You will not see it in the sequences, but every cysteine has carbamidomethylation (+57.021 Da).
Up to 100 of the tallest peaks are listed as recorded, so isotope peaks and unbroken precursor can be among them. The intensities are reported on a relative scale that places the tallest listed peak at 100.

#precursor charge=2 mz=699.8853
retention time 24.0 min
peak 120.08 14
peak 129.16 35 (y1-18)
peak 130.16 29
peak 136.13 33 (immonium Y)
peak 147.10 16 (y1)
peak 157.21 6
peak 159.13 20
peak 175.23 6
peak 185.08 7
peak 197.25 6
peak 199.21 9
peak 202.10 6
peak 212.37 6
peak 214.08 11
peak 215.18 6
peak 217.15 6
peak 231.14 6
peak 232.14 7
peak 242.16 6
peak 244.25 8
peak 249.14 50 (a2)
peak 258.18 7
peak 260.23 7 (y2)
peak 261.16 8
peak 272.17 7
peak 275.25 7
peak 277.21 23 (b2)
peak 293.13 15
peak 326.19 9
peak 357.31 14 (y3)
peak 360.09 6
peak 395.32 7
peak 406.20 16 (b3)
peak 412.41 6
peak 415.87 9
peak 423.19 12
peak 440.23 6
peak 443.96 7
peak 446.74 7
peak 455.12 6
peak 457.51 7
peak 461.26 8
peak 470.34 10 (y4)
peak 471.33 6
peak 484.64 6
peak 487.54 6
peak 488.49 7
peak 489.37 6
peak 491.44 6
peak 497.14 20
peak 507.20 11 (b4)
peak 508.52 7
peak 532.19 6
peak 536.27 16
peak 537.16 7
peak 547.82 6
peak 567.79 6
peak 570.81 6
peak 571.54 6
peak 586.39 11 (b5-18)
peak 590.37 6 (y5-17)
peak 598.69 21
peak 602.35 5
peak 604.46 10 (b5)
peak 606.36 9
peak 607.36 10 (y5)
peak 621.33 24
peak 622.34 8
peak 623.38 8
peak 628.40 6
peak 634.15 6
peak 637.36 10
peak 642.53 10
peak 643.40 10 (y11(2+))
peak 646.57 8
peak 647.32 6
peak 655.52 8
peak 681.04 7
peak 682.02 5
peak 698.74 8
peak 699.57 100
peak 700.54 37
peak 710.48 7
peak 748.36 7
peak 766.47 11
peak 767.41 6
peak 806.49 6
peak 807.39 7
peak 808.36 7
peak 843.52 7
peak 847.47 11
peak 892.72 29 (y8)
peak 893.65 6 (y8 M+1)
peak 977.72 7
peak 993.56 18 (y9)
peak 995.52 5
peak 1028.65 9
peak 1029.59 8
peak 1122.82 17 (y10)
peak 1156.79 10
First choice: IYETPSTHLPLK
Confidence: 99%
Modifications: none
Calculated mass: 1397.7555 Da
Explained intensity: 29%
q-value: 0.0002
Neutral mass: 1397.756 Da

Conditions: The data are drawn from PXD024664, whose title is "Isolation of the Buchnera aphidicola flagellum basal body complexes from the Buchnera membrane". Taxonomy: Buchnera aphidicola str. APS (Acyrthosiphon pisum). Sample conditions: strain: APS (symbiont of Acyrthosiphon pisum); material: Buchnera cells isolated from pea aphids; host: Acyrthosiphon pisum line LSR1, 4th instar. The proteins were cleaved with trypsin. Acquisition instrument: Orbitrap Fusion. Low-resolution MS/MS; allow 0.5 m/z on fragment masses.